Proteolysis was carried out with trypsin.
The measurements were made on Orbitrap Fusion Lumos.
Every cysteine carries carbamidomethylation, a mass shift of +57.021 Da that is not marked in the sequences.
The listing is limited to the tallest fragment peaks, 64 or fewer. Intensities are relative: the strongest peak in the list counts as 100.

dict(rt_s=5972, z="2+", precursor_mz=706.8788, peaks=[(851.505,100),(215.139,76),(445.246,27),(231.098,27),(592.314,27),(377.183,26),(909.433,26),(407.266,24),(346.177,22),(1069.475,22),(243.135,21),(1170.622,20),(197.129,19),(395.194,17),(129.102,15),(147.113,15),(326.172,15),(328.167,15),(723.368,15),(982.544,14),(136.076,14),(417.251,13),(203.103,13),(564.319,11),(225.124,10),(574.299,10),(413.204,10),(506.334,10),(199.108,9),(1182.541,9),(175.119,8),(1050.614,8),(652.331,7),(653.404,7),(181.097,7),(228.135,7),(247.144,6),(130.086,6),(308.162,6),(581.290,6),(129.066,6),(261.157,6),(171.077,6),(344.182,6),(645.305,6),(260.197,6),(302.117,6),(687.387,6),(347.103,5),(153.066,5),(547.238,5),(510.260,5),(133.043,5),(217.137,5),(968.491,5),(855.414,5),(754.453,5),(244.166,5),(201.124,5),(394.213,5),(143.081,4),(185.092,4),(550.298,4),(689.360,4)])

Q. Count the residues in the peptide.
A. 12 amino acid residues.

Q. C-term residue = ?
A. Lysine, written K.

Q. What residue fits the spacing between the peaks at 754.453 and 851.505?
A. gap=97.052; residue=proline (P); residue mass=97.053

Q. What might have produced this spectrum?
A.
* EITSMPTFVFIK | 0.99

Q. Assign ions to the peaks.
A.
129.102 → y1-H2O
130.086 → y1-NH3
147.113 → y1
181.097 → PT-H2O internal
199.108 → PT internal
215.139 → a2
225.124 → b2-H2O
243.135 → b2
247.144 → FV internal
260.197 → y2
326.172 → b3-H2O
328.167 → PTF-H2O internal
344.182 → b3
346.177 → PTF internal
394.213 → FVF internal
407.266 → y3
413.204 → b4-H2O
417.251 → y7-H2O^2+
445.246 → PTFV internal
506.334 → y4
592.314 → PTFVF internal
653.404 → y5
754.453 → y6
851.505 → y7
982.544 → y8
1170.622 → y10

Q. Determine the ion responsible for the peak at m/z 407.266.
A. It is y3 at m/z 407.266: the last 3 residues (FIK), charge 1+.

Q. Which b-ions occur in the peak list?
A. b2 and b3.

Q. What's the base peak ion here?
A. m/z 851.505: y7, the last 7 residues (PTFVFIK), charge 1+.

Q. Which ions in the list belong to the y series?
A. y1, y2, y3, y4, y5, y6, y7, y8 and y10.